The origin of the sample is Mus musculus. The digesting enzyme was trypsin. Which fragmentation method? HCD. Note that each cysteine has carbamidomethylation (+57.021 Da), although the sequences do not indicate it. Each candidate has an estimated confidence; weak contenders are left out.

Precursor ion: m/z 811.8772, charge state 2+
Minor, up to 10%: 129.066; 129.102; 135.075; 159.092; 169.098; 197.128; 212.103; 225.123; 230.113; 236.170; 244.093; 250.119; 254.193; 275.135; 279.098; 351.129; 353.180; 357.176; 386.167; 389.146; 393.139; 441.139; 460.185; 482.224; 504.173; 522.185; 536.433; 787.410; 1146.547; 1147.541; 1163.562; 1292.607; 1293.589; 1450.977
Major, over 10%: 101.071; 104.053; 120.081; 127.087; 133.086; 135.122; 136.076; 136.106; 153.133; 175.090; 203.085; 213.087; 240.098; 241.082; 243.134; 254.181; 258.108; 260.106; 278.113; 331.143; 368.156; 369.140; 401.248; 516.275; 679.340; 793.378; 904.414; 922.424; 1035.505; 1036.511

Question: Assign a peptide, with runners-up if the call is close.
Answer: AMQEQLENYDFTK(+6.02)
ID confidence: 99%

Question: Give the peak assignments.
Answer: 153.133 y_1, 254.181 y_2, 401.248 y_3, 516.275 y_4, 679.340 y_5, 793.378 y_6, 922.424 y_7, 1035.505 y_8, 1163.562 y_9, 1292.607 y_10, 203.085 b_2, 331.143 b_3, 460.185 b_4, 135.122 y_1-H2O, 136.106 y_1-NH3, 236.170 y_2-H2O, 904.414 y_7-H2O, 1146.547 y_9-NH3, 175.090 a_2, 225.123 LE-H2O internal, 230.113 QE-CO internal, 240.098 QE-H2O internal, 243.134 LE internal, 244.093 EN internal, 250.119 NY-CO internal, 258.108 QE internal, 260.106 MQ internal, 278.113 NY internal, 279.098 YD internal, 357.176 LEN internal, 368.156 QEQ-H2O internal, 386.167 QEQ internal, 389.146 MQE internal, 393.139 NYD internal, 522.185 ENYD internal, 101.071 imm Q, 104.053 imm M, 120.081 imm F, 136.076 imm Y, 1036.511 y_8+i, 1147.541 y_9-NH3+i

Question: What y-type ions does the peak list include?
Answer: y1, y2, y3, y4, y5, y6, y7, y8, y9 and y10.

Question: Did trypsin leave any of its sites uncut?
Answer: Count: 0.

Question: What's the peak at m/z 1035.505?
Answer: Identity of m/z 1035.505: y_8 - the last 8 residues (LENYDFTK), charge 1+.

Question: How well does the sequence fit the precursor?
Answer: Referenced to the computed m/z of 811.8768, the error is +0.6 ppm.